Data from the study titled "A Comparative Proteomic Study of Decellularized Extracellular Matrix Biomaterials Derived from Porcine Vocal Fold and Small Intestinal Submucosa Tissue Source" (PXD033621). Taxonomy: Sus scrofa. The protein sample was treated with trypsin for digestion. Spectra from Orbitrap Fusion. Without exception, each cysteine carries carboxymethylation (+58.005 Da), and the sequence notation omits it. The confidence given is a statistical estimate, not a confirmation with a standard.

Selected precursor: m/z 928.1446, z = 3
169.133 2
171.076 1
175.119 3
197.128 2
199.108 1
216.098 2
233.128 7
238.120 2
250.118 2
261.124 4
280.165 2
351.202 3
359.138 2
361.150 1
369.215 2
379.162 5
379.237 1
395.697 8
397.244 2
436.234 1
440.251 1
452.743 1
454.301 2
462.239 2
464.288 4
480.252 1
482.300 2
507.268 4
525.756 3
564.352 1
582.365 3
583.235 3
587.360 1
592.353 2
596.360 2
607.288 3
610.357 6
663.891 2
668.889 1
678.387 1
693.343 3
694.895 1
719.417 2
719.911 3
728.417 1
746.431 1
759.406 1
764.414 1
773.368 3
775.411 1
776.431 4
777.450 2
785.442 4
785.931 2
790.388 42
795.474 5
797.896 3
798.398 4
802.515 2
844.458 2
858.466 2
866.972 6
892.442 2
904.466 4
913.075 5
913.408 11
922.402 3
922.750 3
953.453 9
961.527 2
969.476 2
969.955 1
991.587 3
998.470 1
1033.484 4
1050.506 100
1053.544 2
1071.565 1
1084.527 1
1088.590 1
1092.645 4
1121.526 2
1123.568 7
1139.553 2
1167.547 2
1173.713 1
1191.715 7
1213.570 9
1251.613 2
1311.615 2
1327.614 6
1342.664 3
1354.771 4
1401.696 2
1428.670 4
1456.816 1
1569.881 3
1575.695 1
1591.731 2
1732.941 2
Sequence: LGPTLQGKPVTVYTNYPYPGEAFNR
Confidence in the match: firm
Alternatives: none close
Chemical formula: C129H192N32O37
Mass error: -0.2 ppm
Bond coverage: 17 of 24
Residues whose order the peaks leave open: L1-T4, G7-K8, P9-V10, G20-E21, F23-N24
Interpreted peaks:
internal-PV-CO 169.133
y1 175.119
internal-PV 197.128
internal-PT 199.108
internal-TN 216.098
internal-YP-CO 233.128
internal-YP 261.124
b4-H2O 351.202
internal-YTN-H2O 361.150
b4 369.215
internal-YTN 379.162
y7 2+ 395.697
internal-PVTV 397.244
y3 436.234
internal-PTLQ 440.251
b5-H2O 464.288
b5 482.300
y4 507.268
y9 2+ 525.756
a6 582.365
b12-H2O 2+ 587.360
b6-H2O 592.353
b12 2+ 596.360
y10 2+ 607.288
b6 610.357
b13-H2O 2+ 668.889
y6 693.343
b14-H2O 2+ 719.417
b14-NH3 2+ 719.911
b14 2+ 728.417
y7-NH3 773.368
b15-H2O 2+ 776.431
b15 2+ 785.442
y7 790.388
b8 795.474
b16-NH3 2+ 858.466
b16 2+ 866.972
y8 953.453
b10 991.587
y9-NH3 1033.484
y9 1050.506
b11 1092.645
b12-H2O 1173.713
b12 1191.715
y10 1213.570
y11 1327.614
b13 1354.771
y12 1428.670
b15 1569.881
y13 1591.731
b16 1732.941